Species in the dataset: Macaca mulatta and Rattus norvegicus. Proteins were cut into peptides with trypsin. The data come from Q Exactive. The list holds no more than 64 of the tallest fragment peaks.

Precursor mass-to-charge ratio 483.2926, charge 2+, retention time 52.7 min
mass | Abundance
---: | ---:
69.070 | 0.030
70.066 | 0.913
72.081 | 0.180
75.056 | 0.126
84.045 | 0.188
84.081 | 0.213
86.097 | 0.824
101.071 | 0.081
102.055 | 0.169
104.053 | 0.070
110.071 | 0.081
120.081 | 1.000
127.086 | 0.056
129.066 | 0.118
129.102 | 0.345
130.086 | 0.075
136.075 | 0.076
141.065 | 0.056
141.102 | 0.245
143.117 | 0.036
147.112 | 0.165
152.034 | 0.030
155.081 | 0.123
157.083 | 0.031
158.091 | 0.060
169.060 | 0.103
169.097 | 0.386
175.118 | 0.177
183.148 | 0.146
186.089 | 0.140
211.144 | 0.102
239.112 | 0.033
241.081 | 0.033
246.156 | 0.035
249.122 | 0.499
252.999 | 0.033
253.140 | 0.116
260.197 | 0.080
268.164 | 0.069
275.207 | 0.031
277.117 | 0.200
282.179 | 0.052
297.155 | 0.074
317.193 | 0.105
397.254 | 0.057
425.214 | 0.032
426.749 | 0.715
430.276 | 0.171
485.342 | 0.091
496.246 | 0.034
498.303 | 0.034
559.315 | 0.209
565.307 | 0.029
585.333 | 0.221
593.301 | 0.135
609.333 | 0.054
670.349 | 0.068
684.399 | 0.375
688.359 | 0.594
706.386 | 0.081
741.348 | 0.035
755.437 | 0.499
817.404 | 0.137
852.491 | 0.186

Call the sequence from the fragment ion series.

A precursor at m/z 483.2926 with charge 2+ means a neutral mass of 964.571 Da.

With water plus a proton (19.018) as the starting point, the y ladder from the C-terminus reads:
y1 147.112: +128.094 = K
y2 260.197: +113.085 = L/I
y3 397.254: +137.057 = H
y4 498.303: +101.049 = T
y5 585.333: +87.030 = S
y6 684.399: +99.066 = V
y7 755.437: +71.038 = A
y8 852.491: +97.054 = P
Whole peptide (MH+) minus the last y ion: 113.09 = L/I

b series read N-terminus first; origin at a proton (1.007):
b2 211.144: +210.137 = tentatively L/I + P, order unknown
b3 282.179: +71.035 = A
b? 706.386: +424.207 = an unread stretch
From the last b ion to the whole peptide (MH+ - H2O): 241.18 = tentatively K + L/I, order unknown

matched_peptide = IPAVSTHIK; calculated_mass = 964.571 Da. The ladders do not distinguish L from I.

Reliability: 99%
Explained peaks: 70.066 (immonium P); 72.081 (immonium V); 84.081 (immonium K-NH3); 86.097 (immonium L/I); 110.071 (immonium H); 129.102 (y1-H2O); 130.086 (y1-NH3); 141.102 (internal-PA-CO); 147.112 (y1); 169.097 (internal-PA); 183.148 (a2); 211.144 (b2); 239.112 (internal-TH); 260.197 (y2); 268.164 (internal-PAV); 282.179 (b3); 397.254 (y3); 425.214 (internal-VSTH); 426.749 (y8²⁺); 498.303 (y4); 585.333 (y5); 593.301 (internal-PAVSTH); 684.399 (y6); 706.386 (b7); 755.437 (y7); 852.491 (y8)
Looks chimeric with: FEEELAAR, 2+, precursor 482.74. Ions: 175.118 (y1); 246.156 (y2); 277.117 (b2); 317.193 (y3); 430.276 (y4); 559.315 (y5); 688.359 (y6); 817.404 (y7)